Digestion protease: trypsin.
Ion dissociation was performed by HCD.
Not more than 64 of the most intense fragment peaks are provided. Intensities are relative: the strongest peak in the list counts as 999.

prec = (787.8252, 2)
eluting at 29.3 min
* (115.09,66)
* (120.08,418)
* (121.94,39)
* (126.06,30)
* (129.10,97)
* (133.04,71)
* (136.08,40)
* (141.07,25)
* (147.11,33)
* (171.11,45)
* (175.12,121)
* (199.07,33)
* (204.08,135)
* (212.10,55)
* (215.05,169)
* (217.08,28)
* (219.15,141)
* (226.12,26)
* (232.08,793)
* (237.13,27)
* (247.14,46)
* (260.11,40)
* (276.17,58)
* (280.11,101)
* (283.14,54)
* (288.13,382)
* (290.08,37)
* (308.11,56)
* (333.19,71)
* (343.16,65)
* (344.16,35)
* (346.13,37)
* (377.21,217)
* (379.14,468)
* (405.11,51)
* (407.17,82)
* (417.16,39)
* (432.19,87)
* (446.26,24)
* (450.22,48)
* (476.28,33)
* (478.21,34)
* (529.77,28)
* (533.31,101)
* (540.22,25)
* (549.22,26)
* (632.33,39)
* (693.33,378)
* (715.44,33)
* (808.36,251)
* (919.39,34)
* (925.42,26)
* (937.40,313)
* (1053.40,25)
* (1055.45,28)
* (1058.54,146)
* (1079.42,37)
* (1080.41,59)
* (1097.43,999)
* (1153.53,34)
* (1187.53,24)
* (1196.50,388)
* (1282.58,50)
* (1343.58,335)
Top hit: AC[+57.0215]FVC[+57.0215]EDC[+57.0215]GVTTR
Certainty: firm
Close rivals: none close
Modifications: carbamidomethylation on C2, carbamidomethylation on C5 and carbamidomethylation on C8
Formula: C62H99N19O23S3
Precursor mass error: +2.2 ppm
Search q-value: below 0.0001
Neutral mass: 1573.636 Da
Order not fixed by the main ion series: A1-C2
Fragment matches: 175.12 -> y1; 276.17 -> y2; 377.21 -> y3; 476.28 -> y4; 533.31 -> y5; 693.33 -> y6; 808.36 -> y7; 937.40 -> y8; 1097.43 -> y9; 549.22 -> y9++; 1196.50 -> y10; 1343.58 -> y11; 232.08 -> b2; 379.14 -> b3; 478.21 -> b4; 919.39 -> y8-H2O; 1079.42 -> y9-H2O; 1080.41 -> y9-NH3; 540.22 -> y9-H2O++; 204.08 -> a2; 450.22 -> a4; 219.15 -> internal-FV-CO; 247.14 -> internal-FV; 260.11 -> internal-VC[+57.0215]; 280.11 -> internal-C[+57.0215]F-CO; 290.08 -> internal-C[+57.0215]E; 308.11 -> internal-C[+57.0215]F; 405.11 -> internal-C[+57.0215]ED; 407.17 -> internal-C[+57.0215]FV; 120.08 -> F immonium; 133.04 -> C(cam) immonium